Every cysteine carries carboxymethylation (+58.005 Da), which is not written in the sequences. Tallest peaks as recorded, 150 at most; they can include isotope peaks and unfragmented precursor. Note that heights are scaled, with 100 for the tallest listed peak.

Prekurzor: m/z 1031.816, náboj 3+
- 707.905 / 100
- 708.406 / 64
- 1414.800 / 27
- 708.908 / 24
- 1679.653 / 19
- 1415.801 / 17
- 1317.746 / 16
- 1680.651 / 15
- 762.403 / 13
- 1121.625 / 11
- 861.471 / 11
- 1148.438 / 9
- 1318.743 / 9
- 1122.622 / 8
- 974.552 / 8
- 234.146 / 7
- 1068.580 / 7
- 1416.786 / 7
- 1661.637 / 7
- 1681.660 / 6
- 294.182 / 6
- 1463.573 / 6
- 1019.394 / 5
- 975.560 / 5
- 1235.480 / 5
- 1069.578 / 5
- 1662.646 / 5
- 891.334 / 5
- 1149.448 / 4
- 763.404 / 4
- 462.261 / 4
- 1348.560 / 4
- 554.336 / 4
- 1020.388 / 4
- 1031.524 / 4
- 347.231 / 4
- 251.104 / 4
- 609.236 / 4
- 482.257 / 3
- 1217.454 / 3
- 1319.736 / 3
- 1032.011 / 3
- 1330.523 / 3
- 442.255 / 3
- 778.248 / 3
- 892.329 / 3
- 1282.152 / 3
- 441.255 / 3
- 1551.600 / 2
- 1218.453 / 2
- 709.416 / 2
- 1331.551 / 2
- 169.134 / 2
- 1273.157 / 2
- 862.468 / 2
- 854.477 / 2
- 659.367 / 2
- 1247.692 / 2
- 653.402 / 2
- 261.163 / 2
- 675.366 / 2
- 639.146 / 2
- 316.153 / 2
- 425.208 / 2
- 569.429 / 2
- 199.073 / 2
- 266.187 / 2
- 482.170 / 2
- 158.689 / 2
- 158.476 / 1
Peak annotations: 234.146 [y2], 251.104 [a2], 261.163 [internal FL], 294.182 [internal PPV], 316.153 [internal SLD], 347.231 [y3], 441.255 [internal PPVF], 462.261 [y4], 554.336 [internal PPVFL], 609.236 [b10-H2O++], 653.402 [internal PPVFLV], 675.366 [y6], 707.905 [y13++], 708.406 [y13++ 13C], 708.908 [y13++ 13C2], 709.416 [y13++ 13C3], 762.403 [y7], 763.404 [y7 13C], 778.248 [b6], 861.471 [y8], 862.468 [y8 13C], 891.334 [b7], 974.552 [y9], 975.560 [y9 13C], 1019.394 [b8], 1020.388 [b8 13C], 1121.625 [y10], 1122.622 [y10 13C], 1148.438 [b9], 1149.448 [b9 13C], 1217.454 [b10-H2O], 1218.453 [b10-H2O 13C], 1235.480 [b10], 1317.746 [y12], 1318.743 [y12 13C], 1319.736 [y12 13C2], 1348.560 [b11], 1414.800 [y13], 1415.801 [y13 13C], 1463.573 [b12], 1661.637 [b14-H2O], 1662.646 [b14-H2O 13C], 1679.653 [b14], 1680.651 [b14 13C], 1681.660 [b14 13C2]
Putative peptide: DYCSNHLQESLDSEPPVFLVSNVDISK (99%)
Mods: only the fixed ones
Molecular formula: C134H205N33O49S
Explained intensity: 87%
Backbone bonds with an ion: 17 of 26
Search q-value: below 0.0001
Observed mass: 3092.426 Da
Stretches of unproven order: D1-H6, S13-E14, P16-V17, N22-V23, S26-K27

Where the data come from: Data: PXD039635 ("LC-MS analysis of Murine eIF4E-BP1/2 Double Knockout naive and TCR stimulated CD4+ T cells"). The specimen is from Mus musculus. Recorded for this sample: material: CD4+ T cells. Protein digestion was performed with trypsin. The instrument was Orbitrap Fusion.